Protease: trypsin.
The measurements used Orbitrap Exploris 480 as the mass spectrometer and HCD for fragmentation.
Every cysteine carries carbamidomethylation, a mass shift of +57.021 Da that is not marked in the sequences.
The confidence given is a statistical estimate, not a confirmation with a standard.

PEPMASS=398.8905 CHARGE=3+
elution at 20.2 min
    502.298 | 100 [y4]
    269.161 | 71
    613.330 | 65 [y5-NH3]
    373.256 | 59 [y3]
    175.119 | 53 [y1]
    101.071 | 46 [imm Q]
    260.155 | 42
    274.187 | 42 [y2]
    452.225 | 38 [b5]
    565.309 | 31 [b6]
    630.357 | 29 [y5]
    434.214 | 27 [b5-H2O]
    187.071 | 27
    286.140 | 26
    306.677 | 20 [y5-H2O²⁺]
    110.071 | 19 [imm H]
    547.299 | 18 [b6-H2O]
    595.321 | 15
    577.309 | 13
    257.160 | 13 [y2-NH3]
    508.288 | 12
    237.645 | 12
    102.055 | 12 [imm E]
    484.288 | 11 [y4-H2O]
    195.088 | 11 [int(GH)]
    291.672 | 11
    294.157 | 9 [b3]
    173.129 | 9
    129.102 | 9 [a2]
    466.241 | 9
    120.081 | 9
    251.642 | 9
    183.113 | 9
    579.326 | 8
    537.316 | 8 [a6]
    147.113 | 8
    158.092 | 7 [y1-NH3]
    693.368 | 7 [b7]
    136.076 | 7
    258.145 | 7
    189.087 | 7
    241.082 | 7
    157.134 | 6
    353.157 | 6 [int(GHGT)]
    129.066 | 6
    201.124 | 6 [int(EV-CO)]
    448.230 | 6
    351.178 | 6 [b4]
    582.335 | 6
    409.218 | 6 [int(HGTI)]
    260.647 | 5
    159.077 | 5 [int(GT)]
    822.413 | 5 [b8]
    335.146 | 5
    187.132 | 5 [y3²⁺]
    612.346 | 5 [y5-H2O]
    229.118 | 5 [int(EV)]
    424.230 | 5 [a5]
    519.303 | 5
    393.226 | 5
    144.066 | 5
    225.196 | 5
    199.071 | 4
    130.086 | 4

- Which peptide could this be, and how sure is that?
  #1 VGHGTIQEVVR, probability 0.99

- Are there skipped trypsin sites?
  No.

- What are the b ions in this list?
  b3, b4, b5, b6, b7 and b8.

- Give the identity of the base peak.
  The peak at m/z 502.298 is assigned to y4, which represents the last 4 residues (EVVR), charge 1+.